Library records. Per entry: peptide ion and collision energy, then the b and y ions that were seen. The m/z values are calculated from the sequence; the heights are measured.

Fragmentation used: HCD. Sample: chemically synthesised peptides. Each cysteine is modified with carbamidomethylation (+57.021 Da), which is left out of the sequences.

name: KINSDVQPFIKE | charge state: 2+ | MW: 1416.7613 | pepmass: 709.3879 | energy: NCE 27
|m/z|int|label|
|---|---|---|
|276.155|999|y2|
|785.415|687|b7|
|633.361|624|y5|
|1142.620|562|b10|
|1029.536|375|b9|
|1176.589|312|y10|
|242.186|250|b2|
|389.239|187|y3|
|441.738|187|b8(2+)|
|657.357|187|b6|
|393.211|125|b7(2+)|
|558.288|125|b5|
|860.488|125|y7|
|1062.547|125|y9|
|1289.674|125|y11|
|515.272|62|b9(2+)|
$$$$

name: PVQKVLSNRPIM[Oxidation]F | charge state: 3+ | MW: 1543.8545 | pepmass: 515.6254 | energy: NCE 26
|m/z|int|label|
|---|---|---|
|166.086|999|y1|
|674.874|732|y11(2+)|
|690.395|732|b12(2+)|
|724.408|532|y12(2+)|
|616.877|466|b11(2+)|
|197.128|266|b2|
|313.122|200|y2|
|511.809|200|b9(2+)|
|880.435|200|y7|
|333.221|133|b6(2+)|
|497.263|133|y8(2+)|
|523.258|67|y4|
|793.403|67|y6|
$$$$

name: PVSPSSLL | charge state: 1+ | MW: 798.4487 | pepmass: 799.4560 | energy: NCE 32
|m/z|int|label|
|---|---|---|
|516.303|999|y5|
|284.160|410|b3|
|603.335|350|y6|
|668.361|170|b7|
|197.128|150|b2|
|555.277|140|b6|
|468.245|110|b5|
|245.186|50|y2|
|332.218|50|y3|
|381.213|40|b4|
|419.250|40|y4|
|132.102|10|y1|
|702.403|10|y7|
$$$$

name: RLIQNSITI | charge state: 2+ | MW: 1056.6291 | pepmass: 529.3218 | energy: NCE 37
|m/z|int|label|
|---|---|---|
|712.410|999|b6|
|233.150|839|y2|
|625.378|460|b5|
|511.335|430|b4|
|132.102|350|y1|
|383.277|310|b3|
|825.494|290|b7|
|356.709|140|b6(2+)|
|270.192|80|b2|
|926.542|80|b8|
|256.171|70|b4(2+)|
|463.775|70|b8(2+)|
|313.193|50|b5(2+)|
$$$$

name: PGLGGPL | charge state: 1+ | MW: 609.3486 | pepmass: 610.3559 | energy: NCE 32
|m/z|int|label|
|---|---|---|
|229.155|999|y2|
|155.081|569|b2|
|382.208|549|b5|
|325.187|480|b4|
|268.166|380|b3|
|286.176|300|y3|
|343.198|250|y4|
|456.282|190|y5|
|479.261|170|b6|
|513.303|120|y6|
|132.102|10|y1|
$$$$

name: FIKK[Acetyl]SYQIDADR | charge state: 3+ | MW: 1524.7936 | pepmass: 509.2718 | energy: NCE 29
|m/z|int|label|
|---|---|---|
|476.210|999|y4|
|589.294|899|y5|
|633.328|639|y10(2+)|
|361.183|390|y3|
|717.353|320|y6|
|175.119|190|y1|
|646.392|150|b5|
|937.514|130|b7|
|261.160|120|b2|
|469.261|120|b7(2+)|
|689.870|120|y11(2+)|
|809.456|100|b6|
|967.448|90|y8|
|1137.553|70|y9|
|405.231|50|b6(2+)|
|559.360|50|b4|
|880.416|50|y7|
|290.146|40|y2|
|295.151|40|y5(2+)|
|323.700|40|b5(2+)|
|569.280|30|y9(2+)|
|181.095|10|y3(2+)|
$$$$

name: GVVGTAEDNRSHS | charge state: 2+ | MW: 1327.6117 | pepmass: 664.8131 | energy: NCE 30
|m/z|int|label|
|---|---|---|
|586.768|999|y11(2+)|
|1073.461|669|y10|
|537.234|559|y10(2+)|
|915.391|450|y8|
|844.354|320|y7|
|157.097|260|b2|
|612.292|240|b12(2+)|
|1016.439|220|y9|
|508.723|200|y9(2+)|
|600.285|200|y5|
|256.166|170|b3|
|715.312|170|y6|
|1172.529|120|y11|
|313.187|110|b4|
|243.109|90|y2|
|1086.517|80|b11|
|458.199|70|y8(2+)|
|414.235|60|b5|
|636.302|40|y12(2+)|
|330.141|30|y3|
|486.242|30|y4|
|485.272|20|b6|
|729.341|20|b8|
$$$$

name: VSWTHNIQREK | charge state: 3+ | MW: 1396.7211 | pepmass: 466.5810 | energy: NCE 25
|m/z|int|label|
|---|---|---|
|649.834|999|y10(2+)|
|606.318|549|y9(2+)|
|513.278|160|y8(2+)|
|187.108|90|b2|
|462.754|90|y7(2+)|
|147.113|30|y1|
|787.442|30|y6|
|560.315|20|y4|
|673.399|10|y5|
$$$$

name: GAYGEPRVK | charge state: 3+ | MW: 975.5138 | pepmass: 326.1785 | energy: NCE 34
|m/z|int|label|
|---|---|---|
|499.335|999|y4|
|685.399|380|y6|
|250.171|180|y4(2+)|
|129.066|100|b2|
|628.378|50|y5|
|147.113|40|y1|
|343.203|40|y6(2+)|
|402.282|40|y3|
|246.181|30|y2|
|424.735|20|y7(2+)|
$$$$